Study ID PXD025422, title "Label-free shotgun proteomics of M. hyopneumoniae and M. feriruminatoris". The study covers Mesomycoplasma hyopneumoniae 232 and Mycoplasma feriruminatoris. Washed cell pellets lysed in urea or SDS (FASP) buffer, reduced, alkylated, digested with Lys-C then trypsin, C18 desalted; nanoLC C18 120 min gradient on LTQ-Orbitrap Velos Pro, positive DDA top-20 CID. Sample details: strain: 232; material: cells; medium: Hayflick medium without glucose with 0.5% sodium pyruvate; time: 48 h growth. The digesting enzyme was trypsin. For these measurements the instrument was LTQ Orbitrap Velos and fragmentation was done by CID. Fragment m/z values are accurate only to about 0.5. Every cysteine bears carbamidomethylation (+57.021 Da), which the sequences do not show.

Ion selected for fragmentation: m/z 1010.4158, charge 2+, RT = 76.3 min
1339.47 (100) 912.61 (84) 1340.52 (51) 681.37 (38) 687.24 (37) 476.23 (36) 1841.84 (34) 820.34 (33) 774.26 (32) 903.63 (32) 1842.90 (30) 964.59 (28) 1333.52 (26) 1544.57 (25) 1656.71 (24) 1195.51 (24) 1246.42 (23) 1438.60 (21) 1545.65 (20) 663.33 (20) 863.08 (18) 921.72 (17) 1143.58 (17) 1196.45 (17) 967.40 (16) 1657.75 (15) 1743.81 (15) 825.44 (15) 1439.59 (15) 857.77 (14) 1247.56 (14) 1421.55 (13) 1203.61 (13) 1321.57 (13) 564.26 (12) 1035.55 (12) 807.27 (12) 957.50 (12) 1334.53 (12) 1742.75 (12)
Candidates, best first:
- SYLSMVGSCCTSPNPTVC (confidence 99%)
Elemental formula: C81H130N22O30S4
Mass error: -1.8 ppm
Measured neutral mass: 2018.817 Da
Peptide ends: one end was not made by the enzyme
Stretches of unproven order: S1-L3, S4-M5, G7-S8, C10-T11, P13-N14, P15-T16
Peak annotations:
y4 476.23
b5-H2O 564.26
b6-H2O 663.33
b6 681.37
y6 687.24
y7 774.26
b8-H2O 807.27
b8 825.44
b9-H2O 967.40
y9 1035.55
y10 1195.51
y10 iso1 1196.45
b11 1246.42
b11 iso1 1247.56
y12-H2O 1321.57
b12 1333.52
b12 iso1 1334.53
y12 1339.47
y12 iso1 1340.52
y13-NH3 1421.55
y13 1438.60
y13 iso1 1439.59
b14 1544.57
b14 iso1 1545.65
y15 1656.71
y15 iso1 1657.75
b16 1742.75
b16 iso1 1743.81
b17 1841.84
b17 iso1 1842.90